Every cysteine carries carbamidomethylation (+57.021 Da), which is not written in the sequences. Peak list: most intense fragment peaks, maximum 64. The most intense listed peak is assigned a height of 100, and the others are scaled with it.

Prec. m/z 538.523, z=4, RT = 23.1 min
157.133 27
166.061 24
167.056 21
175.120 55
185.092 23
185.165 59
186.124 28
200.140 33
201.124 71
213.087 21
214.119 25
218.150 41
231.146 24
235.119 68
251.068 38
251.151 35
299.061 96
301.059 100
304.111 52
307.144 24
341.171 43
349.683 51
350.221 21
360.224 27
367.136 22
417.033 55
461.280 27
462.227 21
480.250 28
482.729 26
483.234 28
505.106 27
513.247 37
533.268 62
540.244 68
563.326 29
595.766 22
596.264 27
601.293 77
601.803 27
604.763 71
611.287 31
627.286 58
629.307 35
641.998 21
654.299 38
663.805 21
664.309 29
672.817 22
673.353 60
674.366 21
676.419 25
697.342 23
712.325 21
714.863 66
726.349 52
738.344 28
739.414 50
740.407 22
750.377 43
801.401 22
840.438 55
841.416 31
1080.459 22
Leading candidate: VIHVNLMYEHNQPDGTKR (90%)
PTMs: none | Elemental formula: C93H147N29O28S | Calculated mass: 2150.0691 Da | Intensity explained: 19% | Bond coverage: 7 of 17 | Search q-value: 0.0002 | Residues whose order the peaks leave open: V1-H3, V4-N5, Y8-Q12, P13-D14, G15-K17
Peak labels: y15^3 601.293, y6 673.353, a2 185.165, y1 175.120, b5 563.326, y11-NH3^2 664.309, y12^2 738.344, y4 461.280, b6 676.419, y4^2 231.146, y11^2 672.817, y11-H2O^2 663.805, b3 350.221

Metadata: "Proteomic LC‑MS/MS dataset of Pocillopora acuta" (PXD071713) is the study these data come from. The sample was sourced from Pocillopora acuta. The sample: material: whole larvae (pool of 10); time: planula larva. The digestion used trypsin. Note that the data were acquired on Q Exactive HF with HCD fragmentation.